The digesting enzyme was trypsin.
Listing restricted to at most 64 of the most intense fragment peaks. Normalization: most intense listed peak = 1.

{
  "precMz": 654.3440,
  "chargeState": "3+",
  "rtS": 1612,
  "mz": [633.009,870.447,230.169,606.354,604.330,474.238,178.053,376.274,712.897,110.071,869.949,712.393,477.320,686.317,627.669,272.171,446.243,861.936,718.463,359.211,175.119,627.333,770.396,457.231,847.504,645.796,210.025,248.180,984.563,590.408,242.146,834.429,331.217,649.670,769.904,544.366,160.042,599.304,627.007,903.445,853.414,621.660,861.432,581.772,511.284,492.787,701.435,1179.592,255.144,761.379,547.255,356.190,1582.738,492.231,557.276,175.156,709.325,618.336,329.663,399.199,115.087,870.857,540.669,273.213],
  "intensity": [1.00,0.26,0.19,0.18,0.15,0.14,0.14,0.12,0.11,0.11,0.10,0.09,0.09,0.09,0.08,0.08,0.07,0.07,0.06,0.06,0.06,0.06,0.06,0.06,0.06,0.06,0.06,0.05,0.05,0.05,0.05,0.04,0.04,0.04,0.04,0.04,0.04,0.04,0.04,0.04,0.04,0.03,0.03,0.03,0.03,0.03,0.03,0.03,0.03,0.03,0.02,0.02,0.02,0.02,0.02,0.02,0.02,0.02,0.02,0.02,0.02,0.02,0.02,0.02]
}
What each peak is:
633.009 parent-CH4SO+++
230.169 tag ion
606.354 y8++
474.238 b2
376.274 y1
110.071 imm H
477.320 y2
686.317 b4-CH4SO
446.243 a2
718.463 y4
359.211 b1
847.504 y5
984.563 y6
590.408 y3
331.217 a1
492.787 y6++
701.435 y4-NH3
557.276 b3-CH4SO
Sequence: [TMT6plex]-EDM[Oxidation]EARHEQLTK[TMT6plex]
How sure: very strong, 99%
PTMs: a TMT 6/10/11-plex tag on the N-terminus, oxidation on M3 and a TMT 6/10/11-plex tag on K12 | Backbone bonds with an ion: 9 of 11 | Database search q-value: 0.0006 | Precursor neutral mass: 1960.010 Da | Stretches of unproven order: M3-E4, A5-R6